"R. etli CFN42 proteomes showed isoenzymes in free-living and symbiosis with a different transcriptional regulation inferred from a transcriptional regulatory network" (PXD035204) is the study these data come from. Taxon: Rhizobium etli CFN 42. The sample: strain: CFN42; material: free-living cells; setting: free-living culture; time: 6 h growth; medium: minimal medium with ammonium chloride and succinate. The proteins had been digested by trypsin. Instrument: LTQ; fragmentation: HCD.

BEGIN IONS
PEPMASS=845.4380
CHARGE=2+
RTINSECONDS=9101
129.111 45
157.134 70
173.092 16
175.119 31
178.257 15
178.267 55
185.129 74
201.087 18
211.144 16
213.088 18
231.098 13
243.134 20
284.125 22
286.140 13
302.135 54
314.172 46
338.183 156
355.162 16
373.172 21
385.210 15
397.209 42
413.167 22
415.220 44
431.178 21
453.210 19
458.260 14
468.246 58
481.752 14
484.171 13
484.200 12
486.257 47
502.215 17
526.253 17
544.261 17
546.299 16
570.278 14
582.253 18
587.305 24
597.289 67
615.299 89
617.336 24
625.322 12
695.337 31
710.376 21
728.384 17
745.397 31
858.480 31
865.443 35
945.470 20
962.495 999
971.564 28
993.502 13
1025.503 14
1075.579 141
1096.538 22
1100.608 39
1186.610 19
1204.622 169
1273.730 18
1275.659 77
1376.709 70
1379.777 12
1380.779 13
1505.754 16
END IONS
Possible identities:
1. ALETAEIPGIIEDYR (confidence 99%)
Modifications: none
Monoisotopic mass: 1688.8621 Da
Bonds covered: 12 of 14
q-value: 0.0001
Protein: Glycerol trinitrate reductase protein (nerA, Q2K5Z0)
Residues: 176-190
Species: Rhizobium etli
Stretches of unproven order: A1-L2, G9-I10
Peak assignments: 175.12 [y1] | 338.18 [y2] | 453.21 [y3] | 582.25 [y4] | 695.34 [y5] | 865.44 [y7] | 962.50 [y8] | 481.75 [y8++] | 1075.58 [y9] | 1204.62 [y10] | 1275.66 [y11] | 1376.71 [y12] | 1505.75 [y13] | 185.13 [b2] | 314.17 [b3] | 415.22 [b4] | 486.26 [b5] | 615.30 [b6] | 728.38 [b7] | 945.47 [y8-NH3] | 1186.61 [y10-H2O] | 397.21 [b4-H2O] | 468.25 [b5-H2O] | 597.29 [b6-H2O] | 710.38 [b7-H2O] | 157.13 [a2] | 458.26 [a5] | 587.31 [a6] | 173.09 [int(TA)] | 201.09 [int(AE)] | 211.14 [int(IP)] | 213.09 [int(ET-H2O)] | 231.10 [int(ET)] | 243.13 [int(LE)] | 284.13 [int(ETA-H2O)] | 302.14 [int(ETA)] | 431.18 [int(ETAE)] | 625.32 [int(PGIIED)]